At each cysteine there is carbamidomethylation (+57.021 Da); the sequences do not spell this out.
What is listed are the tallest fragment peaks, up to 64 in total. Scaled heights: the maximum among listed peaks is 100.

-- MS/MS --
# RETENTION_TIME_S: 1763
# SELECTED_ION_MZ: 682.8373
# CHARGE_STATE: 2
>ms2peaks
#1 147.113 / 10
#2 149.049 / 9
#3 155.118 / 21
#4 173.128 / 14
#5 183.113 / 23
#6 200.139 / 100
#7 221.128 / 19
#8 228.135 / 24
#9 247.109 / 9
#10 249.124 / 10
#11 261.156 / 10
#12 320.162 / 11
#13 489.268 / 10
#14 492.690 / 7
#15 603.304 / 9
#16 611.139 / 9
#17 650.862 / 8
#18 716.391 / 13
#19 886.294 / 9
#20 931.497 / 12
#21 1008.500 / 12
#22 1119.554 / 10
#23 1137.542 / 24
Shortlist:
- NIEYELNDLNK - 99%
Modified residues: none
Calculated mass: 1363.6620 Da
Error: -1.4 ppm
Intensity explained: 55%
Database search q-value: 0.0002
Neutral mass: 1363.660 Da
Order not shown by the fragments: N1-I2, Y4-E5, D8-L9
Matched peaks: y(1) at 147.113, y(2) at 261.156, y(4) at 489.268, y(5) at 603.304, y(6) at 716.391, y(8) at 1008.500, y(9) at 1137.542, b(2) at 228.135, a(2) at 200.139

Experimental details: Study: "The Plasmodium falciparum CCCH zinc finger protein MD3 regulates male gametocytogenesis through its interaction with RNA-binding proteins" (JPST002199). Conditions of this sample: organism: Plasmodium falciparum. The proteins were cleaved with trypsin. Peptides were fragmented with HCD.